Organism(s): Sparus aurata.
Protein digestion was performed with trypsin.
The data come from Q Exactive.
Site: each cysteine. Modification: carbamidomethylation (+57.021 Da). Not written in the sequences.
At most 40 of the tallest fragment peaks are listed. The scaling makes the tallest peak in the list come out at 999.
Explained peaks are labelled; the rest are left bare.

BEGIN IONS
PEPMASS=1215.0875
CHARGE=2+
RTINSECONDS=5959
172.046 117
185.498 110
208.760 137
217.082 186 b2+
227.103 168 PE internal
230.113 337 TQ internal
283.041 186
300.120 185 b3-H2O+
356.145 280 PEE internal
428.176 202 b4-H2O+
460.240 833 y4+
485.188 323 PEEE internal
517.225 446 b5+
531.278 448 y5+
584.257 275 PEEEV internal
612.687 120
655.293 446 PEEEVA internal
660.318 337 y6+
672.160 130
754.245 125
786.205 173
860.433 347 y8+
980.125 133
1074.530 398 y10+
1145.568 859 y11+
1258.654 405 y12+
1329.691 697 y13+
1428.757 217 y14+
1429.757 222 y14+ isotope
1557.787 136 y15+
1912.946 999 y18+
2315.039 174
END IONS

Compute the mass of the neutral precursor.
The neutral mass is 2428.160 Da, from (m/z − 1.00728) × 2.

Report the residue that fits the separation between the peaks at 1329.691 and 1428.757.
The distance between the peaks is 99.066, which fits the residue mass of valine (V), 99.068.

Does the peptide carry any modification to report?
No modifications to list.

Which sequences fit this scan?
* SETQAPEEEVAIADVTVEAPTDK | very strong, 99%

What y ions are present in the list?
y4, y5, y6, y8, y10, y11, y12, y13, y14, y15 and y18.

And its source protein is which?
Sorting nexin-1 (SNX1, A0A671VPE9), residues 155 to 177.